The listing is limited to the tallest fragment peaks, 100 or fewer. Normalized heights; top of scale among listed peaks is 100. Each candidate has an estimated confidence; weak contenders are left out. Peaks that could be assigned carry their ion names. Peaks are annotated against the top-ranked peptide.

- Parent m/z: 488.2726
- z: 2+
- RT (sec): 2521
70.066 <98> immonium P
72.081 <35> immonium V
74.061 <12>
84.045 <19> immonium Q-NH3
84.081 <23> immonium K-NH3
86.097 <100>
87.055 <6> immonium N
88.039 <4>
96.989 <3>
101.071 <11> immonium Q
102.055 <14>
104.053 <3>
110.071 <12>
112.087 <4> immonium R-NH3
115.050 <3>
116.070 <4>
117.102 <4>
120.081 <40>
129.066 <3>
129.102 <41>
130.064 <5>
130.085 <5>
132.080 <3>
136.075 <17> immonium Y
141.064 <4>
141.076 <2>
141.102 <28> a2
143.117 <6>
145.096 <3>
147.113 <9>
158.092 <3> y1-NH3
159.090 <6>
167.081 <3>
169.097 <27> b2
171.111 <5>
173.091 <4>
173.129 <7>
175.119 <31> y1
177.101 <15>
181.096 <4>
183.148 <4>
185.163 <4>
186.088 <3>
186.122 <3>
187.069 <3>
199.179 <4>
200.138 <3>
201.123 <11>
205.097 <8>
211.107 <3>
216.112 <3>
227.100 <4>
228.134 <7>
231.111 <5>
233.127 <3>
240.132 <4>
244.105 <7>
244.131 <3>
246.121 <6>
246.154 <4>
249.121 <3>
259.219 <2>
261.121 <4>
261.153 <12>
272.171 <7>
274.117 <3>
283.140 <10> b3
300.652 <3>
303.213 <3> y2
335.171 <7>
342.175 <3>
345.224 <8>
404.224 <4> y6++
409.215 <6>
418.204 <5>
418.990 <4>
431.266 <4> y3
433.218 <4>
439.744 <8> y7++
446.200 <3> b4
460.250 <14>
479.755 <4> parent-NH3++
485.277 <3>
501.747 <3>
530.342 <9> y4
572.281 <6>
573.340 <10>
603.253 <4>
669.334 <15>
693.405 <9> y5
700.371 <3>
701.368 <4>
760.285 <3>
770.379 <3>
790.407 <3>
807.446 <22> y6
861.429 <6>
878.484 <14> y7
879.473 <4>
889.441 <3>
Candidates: {"PANYVQKR": "99%"}
Modified residues: none | Elemental formula: C43H70N14O12 | Mass error: +0.9 ppm | Bond coverage: 7 of 7 | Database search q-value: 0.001 | Protein match: Tyrosine-protein kinase CSK (CSK, P41240) | Specificity: one end was not made by the enzyme | Residues the ladder does not order: none

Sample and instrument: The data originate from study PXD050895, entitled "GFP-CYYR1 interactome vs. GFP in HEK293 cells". Source species: Homo sapiens. The study asks which proteins interact with the previously uncharacterised protein CYYR1. HEK293 cells were transfected with GFP-CYYR1 or GFP alone, and lysates were purified on GFP-Trap resin and compared by label-free quantitative proteomics, with five biological replicates per condition. Recorded for this sample: strain: HEK293; material: cell lysate; extract: GFP-Trap affinity pull-down. Proteolysis: trypsin. Fragmentation by HCD; spectra measured on Q Exactive HF-X.